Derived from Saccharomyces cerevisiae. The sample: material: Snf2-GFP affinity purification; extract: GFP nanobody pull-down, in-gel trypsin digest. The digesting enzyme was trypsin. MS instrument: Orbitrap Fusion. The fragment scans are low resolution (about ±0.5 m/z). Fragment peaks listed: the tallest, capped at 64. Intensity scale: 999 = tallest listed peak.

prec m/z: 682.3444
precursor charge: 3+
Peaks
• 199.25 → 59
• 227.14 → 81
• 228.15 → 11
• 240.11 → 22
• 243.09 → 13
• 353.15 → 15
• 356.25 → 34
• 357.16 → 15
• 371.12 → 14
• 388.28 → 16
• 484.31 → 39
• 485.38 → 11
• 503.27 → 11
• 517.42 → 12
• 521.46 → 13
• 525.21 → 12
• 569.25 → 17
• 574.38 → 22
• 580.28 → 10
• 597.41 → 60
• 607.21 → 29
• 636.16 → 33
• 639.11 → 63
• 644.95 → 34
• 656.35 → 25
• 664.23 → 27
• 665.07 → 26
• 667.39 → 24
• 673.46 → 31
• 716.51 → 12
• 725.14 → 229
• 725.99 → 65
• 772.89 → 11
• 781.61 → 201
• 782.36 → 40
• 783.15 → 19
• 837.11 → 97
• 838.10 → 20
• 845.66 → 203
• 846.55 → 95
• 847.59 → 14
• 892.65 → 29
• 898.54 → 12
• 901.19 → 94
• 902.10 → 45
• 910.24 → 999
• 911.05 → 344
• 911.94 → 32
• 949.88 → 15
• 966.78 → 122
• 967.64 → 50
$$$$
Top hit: ILEQIDE(+57.02)NWSKEDLQK
Confidence in the match: weak, 55%
Not ruled out: ILEQID(+57.02)ENWSKEDLQK, very weak, 20%
Too few site-determining ions to place the modification firmly.
What each peak is (top candidate): a(2) = 199.25, b(2) = 227.14, b(3) = 356.25, b(4) = 484.31, b(4) iso1 = 485.38, y(9)++ = 574.38, b(5) = 597.41, y(14)+++ = 607.21, y(15)+++ = 644.95, y(10)++ = 667.39, y(11)++ = 725.14, y(12)++ = 781.61, y(13)++ = 845.66, y(14)-H2O++ = 901.19, y(14)++ = 910.24, y(15)++ = 966.78